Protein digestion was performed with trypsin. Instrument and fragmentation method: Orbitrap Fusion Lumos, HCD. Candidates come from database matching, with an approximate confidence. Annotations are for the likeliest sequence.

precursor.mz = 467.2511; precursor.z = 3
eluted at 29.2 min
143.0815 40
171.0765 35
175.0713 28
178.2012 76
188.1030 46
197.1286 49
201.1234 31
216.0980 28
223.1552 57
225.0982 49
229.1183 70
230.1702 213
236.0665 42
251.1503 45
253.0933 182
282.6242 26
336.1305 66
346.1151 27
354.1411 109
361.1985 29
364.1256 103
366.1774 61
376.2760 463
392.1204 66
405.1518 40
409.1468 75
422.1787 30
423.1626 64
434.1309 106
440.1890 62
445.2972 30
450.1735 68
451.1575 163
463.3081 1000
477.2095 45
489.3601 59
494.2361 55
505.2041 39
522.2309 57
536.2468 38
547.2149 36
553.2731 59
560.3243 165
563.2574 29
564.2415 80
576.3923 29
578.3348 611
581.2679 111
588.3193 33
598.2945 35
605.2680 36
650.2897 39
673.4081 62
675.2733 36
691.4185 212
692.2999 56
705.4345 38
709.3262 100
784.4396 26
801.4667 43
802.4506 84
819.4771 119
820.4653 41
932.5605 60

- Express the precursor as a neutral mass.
  In daltons, 1398.731, from (m/z − 1.00728) × 3.

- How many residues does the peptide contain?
  It has 10 residues.

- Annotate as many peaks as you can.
  376.2760 → y1
463.3081 → y2
578.3348 → y3
691.4185 → y4
819.4771 → y5
932.5605 → y6
216.0980 → b2
581.2679 → b5
709.3262 → b6
445.2972 → y2-H2O
223.1552 → y2-H2O²⁺
560.3243 → y3-H2O
673.4081 → y4-H2O
801.4667 → y5-H2O
802.4506 → y5-NH3
450.1735 → b4-H2O
451.1575 → b4-NH3
563.2574 → b5-H2O
564.2415 → b5-NH3
282.6242 → b5-NH3²⁺
692.2999 → b6-NH3
188.1030 → a2
553.2731 → a5
201.1234 → internal-LD-CO
225.0982 → internal-DH-CO
229.1183 → internal-LD
251.1503 → internal-HI
253.0933 → internal-DH
336.1305 → internal-TDH-H2O
354.1411 → internal-TDH
366.1774 → internal-DHI
494.2361 → internal-DHIQ
230.1702 → tag ion

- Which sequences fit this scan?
  NTDHIQLDSK[+229.1629] - 99%

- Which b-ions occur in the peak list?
  b2, b5 and b6.

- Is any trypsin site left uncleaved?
  Missed sites: 0.